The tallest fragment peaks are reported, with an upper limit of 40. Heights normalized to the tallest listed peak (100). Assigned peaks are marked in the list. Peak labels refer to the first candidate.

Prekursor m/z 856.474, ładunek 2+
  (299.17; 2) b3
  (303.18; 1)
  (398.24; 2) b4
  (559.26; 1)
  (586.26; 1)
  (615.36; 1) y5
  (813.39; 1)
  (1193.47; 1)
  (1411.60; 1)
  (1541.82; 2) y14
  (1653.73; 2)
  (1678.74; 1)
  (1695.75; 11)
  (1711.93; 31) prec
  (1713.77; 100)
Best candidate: GIQVVGDDLTVTNPKR (85%)
PTMs: none
Chemical formula: C73H126N22O25
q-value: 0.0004
Source protein: Alpha-enolase (ENO1, P06733)
Protein positions: 312-327
Neutral mass: 1710.933 Da
Termini: one end was not made by the enzyme
Order taken from the database: G1-I2, V5-V11, T12-R16

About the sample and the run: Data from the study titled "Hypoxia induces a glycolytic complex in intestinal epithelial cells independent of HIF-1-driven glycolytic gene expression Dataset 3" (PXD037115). Origin (species): Homo sapiens. The study asks how hypoxia promotes glycolysis beyond HIF-1-driven transcription of glycolytic enzymes. Rate-limiting glycolytic enzymes were immunoprecipitated from Caco-2 intestinal epithelial cells kept in normoxia or hypoxia (1% O2), and their interactomes were analysed by mass spectrometry. Protein cleavage by trypsin. MS/MS acquired on Q Exactive. Note that fragments of known charge are reported as if singly charged.